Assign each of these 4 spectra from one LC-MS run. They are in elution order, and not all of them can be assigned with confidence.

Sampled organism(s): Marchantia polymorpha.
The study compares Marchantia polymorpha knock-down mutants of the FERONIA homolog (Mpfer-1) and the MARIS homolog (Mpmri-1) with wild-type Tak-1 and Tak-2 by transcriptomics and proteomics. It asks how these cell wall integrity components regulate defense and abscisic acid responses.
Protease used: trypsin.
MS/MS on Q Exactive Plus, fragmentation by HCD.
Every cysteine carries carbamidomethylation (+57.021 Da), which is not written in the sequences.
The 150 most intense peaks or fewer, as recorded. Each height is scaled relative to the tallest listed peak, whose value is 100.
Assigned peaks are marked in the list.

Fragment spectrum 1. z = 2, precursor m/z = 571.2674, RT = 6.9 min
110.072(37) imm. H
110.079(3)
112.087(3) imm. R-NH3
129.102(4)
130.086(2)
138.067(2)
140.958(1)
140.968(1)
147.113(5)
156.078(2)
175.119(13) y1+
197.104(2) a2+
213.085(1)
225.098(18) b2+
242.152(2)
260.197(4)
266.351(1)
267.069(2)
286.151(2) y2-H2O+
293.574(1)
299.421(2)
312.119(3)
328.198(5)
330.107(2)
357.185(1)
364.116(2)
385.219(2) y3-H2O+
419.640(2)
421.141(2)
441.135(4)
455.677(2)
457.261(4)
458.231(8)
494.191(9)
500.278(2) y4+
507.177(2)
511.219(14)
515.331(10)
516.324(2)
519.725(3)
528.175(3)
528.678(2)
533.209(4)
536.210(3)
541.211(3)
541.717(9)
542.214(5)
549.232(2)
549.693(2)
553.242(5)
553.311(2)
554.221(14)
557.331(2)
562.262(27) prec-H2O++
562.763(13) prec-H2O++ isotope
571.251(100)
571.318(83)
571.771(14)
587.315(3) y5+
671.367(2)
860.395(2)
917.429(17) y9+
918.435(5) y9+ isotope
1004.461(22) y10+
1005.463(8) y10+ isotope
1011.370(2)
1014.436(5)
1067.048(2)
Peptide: HSGSGESPVER
Conf.: probable, 85%
Not ruled out: other - unlikely, 15%
Monoisotopic mass: 1140.5160 Da; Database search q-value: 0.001

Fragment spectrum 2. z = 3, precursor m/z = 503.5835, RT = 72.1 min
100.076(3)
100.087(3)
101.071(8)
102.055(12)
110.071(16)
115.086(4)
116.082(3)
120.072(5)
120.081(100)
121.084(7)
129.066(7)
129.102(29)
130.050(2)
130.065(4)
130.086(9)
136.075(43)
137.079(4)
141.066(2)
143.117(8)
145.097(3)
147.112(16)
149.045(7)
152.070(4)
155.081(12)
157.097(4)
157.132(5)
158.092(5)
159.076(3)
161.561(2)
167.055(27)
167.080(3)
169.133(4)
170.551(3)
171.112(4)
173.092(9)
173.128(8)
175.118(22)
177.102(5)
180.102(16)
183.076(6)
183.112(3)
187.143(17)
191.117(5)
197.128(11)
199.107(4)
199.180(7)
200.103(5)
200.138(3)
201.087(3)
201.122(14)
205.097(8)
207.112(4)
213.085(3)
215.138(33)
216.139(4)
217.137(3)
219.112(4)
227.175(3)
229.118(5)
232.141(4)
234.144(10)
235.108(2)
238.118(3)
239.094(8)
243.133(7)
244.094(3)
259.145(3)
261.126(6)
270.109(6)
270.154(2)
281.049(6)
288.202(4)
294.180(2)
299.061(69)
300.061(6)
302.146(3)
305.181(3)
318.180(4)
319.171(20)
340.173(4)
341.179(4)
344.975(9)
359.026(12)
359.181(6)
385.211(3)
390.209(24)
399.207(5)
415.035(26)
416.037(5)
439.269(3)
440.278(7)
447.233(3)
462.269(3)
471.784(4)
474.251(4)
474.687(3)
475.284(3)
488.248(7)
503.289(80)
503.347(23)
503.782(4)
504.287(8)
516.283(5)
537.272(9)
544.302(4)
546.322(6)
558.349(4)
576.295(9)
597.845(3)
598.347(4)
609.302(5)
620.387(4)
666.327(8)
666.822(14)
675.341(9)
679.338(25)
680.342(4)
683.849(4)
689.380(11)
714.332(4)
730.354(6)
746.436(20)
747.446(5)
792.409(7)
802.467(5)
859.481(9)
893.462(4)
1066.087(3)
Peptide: unknown

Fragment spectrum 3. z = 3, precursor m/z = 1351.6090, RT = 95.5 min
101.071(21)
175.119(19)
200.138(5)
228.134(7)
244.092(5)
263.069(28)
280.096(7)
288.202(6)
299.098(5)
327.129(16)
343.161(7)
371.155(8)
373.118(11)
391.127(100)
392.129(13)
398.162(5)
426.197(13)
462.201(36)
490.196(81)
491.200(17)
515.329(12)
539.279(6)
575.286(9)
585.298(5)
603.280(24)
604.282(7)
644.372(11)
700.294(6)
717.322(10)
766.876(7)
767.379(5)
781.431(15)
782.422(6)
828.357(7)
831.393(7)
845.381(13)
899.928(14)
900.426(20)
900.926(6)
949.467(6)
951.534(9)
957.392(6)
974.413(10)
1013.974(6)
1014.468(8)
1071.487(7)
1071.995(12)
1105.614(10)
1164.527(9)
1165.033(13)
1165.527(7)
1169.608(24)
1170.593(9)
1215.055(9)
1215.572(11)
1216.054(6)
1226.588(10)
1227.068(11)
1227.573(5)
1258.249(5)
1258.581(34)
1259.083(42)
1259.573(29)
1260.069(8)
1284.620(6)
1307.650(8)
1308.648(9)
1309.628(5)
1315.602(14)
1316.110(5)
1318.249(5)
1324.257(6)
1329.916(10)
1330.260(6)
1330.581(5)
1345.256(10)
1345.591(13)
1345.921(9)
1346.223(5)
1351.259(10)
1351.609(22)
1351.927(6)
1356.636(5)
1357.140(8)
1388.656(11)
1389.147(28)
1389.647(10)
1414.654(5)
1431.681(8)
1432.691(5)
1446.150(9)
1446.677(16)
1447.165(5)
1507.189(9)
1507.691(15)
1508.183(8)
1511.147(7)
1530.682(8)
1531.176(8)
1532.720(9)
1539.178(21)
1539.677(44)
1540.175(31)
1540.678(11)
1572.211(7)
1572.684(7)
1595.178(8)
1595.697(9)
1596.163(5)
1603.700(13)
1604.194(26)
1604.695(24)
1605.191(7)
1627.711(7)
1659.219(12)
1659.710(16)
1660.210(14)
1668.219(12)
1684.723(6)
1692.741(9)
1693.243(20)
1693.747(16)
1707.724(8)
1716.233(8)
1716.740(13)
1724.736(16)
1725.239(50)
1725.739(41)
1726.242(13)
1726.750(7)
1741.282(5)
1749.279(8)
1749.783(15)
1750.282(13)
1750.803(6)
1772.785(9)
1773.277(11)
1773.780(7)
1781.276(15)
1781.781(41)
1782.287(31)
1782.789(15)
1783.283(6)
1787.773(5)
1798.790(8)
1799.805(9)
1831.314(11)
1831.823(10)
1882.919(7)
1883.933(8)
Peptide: no confident match

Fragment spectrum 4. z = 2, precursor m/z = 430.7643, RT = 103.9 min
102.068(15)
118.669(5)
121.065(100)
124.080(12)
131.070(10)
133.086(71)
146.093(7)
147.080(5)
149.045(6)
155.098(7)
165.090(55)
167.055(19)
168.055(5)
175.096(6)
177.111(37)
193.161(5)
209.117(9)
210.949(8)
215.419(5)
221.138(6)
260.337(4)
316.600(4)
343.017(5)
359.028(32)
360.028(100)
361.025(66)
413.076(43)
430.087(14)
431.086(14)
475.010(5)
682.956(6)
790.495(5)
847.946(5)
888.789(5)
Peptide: not identified